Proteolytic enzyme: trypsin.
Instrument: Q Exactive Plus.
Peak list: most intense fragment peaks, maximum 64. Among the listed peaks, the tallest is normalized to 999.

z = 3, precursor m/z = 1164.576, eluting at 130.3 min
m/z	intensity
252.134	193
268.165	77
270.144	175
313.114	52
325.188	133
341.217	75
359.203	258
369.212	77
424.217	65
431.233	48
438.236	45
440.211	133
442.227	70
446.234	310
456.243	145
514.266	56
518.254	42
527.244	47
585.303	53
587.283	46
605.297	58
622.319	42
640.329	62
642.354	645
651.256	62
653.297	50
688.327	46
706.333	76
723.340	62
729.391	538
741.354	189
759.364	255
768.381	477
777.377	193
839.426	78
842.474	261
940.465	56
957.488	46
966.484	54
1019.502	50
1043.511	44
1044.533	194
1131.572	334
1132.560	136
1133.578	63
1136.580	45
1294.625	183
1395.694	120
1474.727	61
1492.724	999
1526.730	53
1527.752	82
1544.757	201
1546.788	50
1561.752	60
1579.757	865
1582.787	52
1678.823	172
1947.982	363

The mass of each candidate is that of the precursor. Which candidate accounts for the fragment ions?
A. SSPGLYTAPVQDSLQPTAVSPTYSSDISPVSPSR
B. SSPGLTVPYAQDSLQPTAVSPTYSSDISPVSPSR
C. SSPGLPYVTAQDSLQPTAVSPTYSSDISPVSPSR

SSPGLYTAPVQDSLQPTAVSPTYSSDISPVSPSR, candidate A. Compare the matched b and y ions: 19 for A, 16 for B and 16 for C.

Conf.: 99%
Fragment annotation:
252.13	int(TAP-H2O)
268.17	int(PGL)
270.14	int(TAP)
325.19	int(PVQ)
359.20	y3+
369.21	int(TAPV)
424.22	b5-H2O+
440.21	int(PVQD)
442.23	b5+
446.23	y4+
456.24	int(PTAVS)
527.24	int(PVQDS)
587.28	b6-H2O+
605.30	b6+
640.33	int(PVQDSL)
642.35	y6+
688.33	b7-H2O+
706.33	b7+
729.39	y7+
759.36	b8-H2O+
777.38	b8+
842.47	y8+
940.47	y9-NH3+
957.49	y9+
1044.53	y10+
1131.57	y11+
1294.63	y12+
1395.69	y13+
1474.73	y14-H2O+
1492.72	y14+
1526.73	b15-H2O+
1527.75	b15-NH3+
1544.76	b15+
1561.75	y15-H2O+
1579.76	y15+
1678.82	y16+
1947.98	y19+